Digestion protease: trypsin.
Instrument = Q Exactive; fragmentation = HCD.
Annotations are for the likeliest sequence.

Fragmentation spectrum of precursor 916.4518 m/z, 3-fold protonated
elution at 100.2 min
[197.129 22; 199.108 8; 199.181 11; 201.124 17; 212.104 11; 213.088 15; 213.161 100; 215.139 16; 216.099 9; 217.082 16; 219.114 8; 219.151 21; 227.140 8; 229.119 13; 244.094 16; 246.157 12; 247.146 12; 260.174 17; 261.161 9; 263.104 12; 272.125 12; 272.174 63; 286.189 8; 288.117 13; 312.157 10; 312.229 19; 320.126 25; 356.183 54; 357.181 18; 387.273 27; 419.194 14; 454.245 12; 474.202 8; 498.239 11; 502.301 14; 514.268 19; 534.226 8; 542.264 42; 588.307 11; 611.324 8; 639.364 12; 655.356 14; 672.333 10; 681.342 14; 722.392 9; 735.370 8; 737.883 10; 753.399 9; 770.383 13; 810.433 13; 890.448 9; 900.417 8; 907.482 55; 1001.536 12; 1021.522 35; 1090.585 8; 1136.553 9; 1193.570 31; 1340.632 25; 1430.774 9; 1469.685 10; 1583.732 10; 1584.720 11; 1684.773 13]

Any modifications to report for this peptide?
None.

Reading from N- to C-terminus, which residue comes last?
Arginine (R)

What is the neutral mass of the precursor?
The neutral mass is 2746.334 Da, from (m/z − 1.00728) × 3.

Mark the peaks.
b2 = 213.161 | internal GDV = 272.125 | b3 = 312.229 | internal FGD = 320.126 | y3 = 387.273 | internal VFGD = 419.194 | y8(2+) = 454.245 | y4 = 502.301 | y5 = 639.364 | y6 = 753.399 | y7 = 810.433 | y8-NH3 = 890.448 | y8 = 907.482 | y9 = 1021.522 | y10 = 1136.553 | y11 = 1193.570 | y12 = 1340.632 | y13 = 1469.685 | y14 = 1583.732 | y15 = 1684.773

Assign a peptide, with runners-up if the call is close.
LVVFGDVDFATNEFGDNPGNHDLVR (0.90)

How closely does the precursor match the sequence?
The theoretical m/z is 916.4402, which gives an error of +12.7 ppm.

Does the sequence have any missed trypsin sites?
Zero.

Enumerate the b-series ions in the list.
b2 and b3.